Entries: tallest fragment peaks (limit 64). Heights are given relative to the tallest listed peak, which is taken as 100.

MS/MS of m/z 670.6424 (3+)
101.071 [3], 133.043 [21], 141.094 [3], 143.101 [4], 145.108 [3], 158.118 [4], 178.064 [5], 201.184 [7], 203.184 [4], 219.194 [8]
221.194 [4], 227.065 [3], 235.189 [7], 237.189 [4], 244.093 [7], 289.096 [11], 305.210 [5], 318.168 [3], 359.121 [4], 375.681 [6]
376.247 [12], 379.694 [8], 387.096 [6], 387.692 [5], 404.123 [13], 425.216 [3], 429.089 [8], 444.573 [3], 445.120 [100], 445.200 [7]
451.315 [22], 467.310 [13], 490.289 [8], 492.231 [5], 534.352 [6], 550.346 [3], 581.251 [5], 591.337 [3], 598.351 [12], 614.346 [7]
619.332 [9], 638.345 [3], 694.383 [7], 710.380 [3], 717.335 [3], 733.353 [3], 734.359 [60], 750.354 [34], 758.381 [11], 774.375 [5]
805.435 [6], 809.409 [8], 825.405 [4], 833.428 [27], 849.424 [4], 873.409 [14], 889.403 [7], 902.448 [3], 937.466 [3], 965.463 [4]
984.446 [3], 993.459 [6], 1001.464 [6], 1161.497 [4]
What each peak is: {"451.315": "y1 +K[+304.2054]", "614.346": "y2 +M[+31.9898]", "774.375": "y3 +C[+57.0215]", "387.692": "y3 2+", "889.403": "y4 +D", "445.200": "y4 2+", "376.247": "b1 +[+304.2054]-A", "490.289": "b2 +N", "619.332": "b3 +E", "734.359": "b4 +D", "833.428": "b5 +V", "993.459": "b6 +C[+57.0215]", "717.335": "b4-NH3", "591.337": "a3", "805.435": "a5", "965.463": "a6", "359.121": "int(NED)", "404.123": "int(C[+57.0215]QD)", "101.071": "imm(Q)", "133.043": "imm(C(cam))", "305.210": "whole tag"}
First choice: [+304.2054]-ANEDVC[+57.0215]QDC[+57.0215]M[+31.9898]K[+304.2054] (90%)
Mods: an iTRAQ 8-plex tag on the N-terminus, carbamidomethylation on C6, carbamidomethylation on C9, dioxidation on M10 and an iTRAQ 8-plex tag on K11; Chemical formula: C65[13C]14H132N22[15N]2O30S3; Theoretical neutral mass: 2008.9114 Da; Precursor error: -3.0 ppm; Share of listed intensity explained: 40%; Backbone bonds with an ion: 10 of 10; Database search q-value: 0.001; Measured neutral mass: 2008.905 Da

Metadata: Material from Rattus rattus was analysed. Recorded for this sample: material: INS-1E insulinoma cells; strain: INS-1E. The protein sample was treated with trypsin for digestion. The fragmentation method was HCD, and the measurements were made on LTQ Orbitrap Velos.